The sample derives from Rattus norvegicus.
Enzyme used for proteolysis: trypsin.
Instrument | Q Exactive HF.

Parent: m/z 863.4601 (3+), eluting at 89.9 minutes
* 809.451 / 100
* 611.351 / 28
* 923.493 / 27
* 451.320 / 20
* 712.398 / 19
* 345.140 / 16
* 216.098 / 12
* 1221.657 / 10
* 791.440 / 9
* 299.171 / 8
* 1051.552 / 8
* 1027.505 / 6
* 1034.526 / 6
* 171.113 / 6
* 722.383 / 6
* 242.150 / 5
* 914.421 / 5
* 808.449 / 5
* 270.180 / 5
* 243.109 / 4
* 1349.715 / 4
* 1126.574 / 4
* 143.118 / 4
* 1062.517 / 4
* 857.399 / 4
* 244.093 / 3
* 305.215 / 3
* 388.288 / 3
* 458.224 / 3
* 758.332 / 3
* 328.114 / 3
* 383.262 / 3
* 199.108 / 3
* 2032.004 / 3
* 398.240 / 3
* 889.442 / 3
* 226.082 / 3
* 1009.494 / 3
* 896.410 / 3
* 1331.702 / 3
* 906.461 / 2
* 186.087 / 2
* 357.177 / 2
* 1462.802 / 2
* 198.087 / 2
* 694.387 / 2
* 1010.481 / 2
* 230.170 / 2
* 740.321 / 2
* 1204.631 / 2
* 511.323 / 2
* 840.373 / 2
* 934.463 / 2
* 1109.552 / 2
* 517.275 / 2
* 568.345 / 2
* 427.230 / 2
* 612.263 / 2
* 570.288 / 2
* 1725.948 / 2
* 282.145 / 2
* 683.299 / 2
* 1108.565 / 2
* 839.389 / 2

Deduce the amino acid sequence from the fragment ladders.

Since the precursor at m/z 863.4601 has charge 3+, its neutral mass is 2587.358 Da.

y-ion ladder, read starting at the C-terminus, from H2O plus a proton (19.018):
y1 451.320: +432.302 = K(+304.21)
y2 611.351: +160.031 = C(+57.02)
y3 712.398: +101.047 = T
y4 809.451: +97.053 = P
y5 923.493: +114.042 = N
y6 1051.552: +128.059 = Q
y8 1221.657: +170.105 = a gap that fits A + V, or G + L/I (order open)
y9 1349.715: +128.058 = Q
y10 1462.802: +113.087 = L/I
From the end of the y ladder to the whole peptide (MH+): 1125.56 = an open gap

b fragments, read from the N-terminus, starting with one proton (1.007):
b2 216.098: +215.091 = a gap that fits N + T, or Q + S (order open)
b3 345.140: +129.042 = E
b4 458.224: +113.084 = L/I
b ion 758.332: +300.108 = a gap that fits H + Y, or N + W (order open)
b ion 857.399: +99.067 = V
b ion 914.421: +57.022 = G
b ion 1027.505: +113.084 = L/I
b ion 1126.574: +99.069 = V

Result: [gap 215.091]EL[gap 300.108]VGLVLQ[gap 170.105]QNPTC[+57.0215]K[+304.2071], incomplete where a mass is shown. L = Leu or Ile.

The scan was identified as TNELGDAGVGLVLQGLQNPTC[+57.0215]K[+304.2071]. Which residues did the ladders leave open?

Gap 215.091 -> TN (215.091)
Gap 300.108 -> GDAG (300.107)
Gap 170.105 -> GL (170.106)
Its calculated mass is 2587.360 Da, and the precursor gives 2587.358.

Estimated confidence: 99%
Ions assigned: 809.45 is y4; 611.35 is y2; 923.49 is y5; 451.32 is y1; 712.40 is y3; 345.14 is b3; 216.10 is b2; 1221.66 is y8; 791.44 is y4-H2O; 299.17 is int. LQG; 1051.55 is y6; 1027.51 is b11; 1034.53 is y6-NH3; 171.11 is int. LG; 242.15 is int. LQ; 914.42 is b10; 270.18 is int. VGL; 243.11 is int. QN; 1349.72 is y9; 1126.57 is b12; 143.12 is int. LG-CO; 857.40 is b9; 244.09 is int. NE; 305.22 is cleaved tag; 458.22 is b4; 758.33 is b8; 328.11 is b3-NH3; 199.11 is int. PT; 398.24 is int. VLQG; 226.08 is int. NE-H2O; 1009.49 is b11-H2O; 896.41 is b10-H2O; 1331.70 is y9-H2O; 906.46 is y5-NH3; 186.09 is int. QG; 357.18 is int. NEL; 1462.80 is y10; 198.09 is b2-H2O; 694.39 is y3-H2O; 1010.48 is b11-NH3; 740.32 is b8-H2O; 1204.63 is y8-NH3; 840.37 is b9-NH3; 1109.55 is b12-NH3; 517.28 is y6-H2O(2+); 427.23 is int. QGLQ; 612.26 is b6-H2O; 683.30 is b7-H2O; 1108.57 is b12-H2O; 839.39 is b9-H2O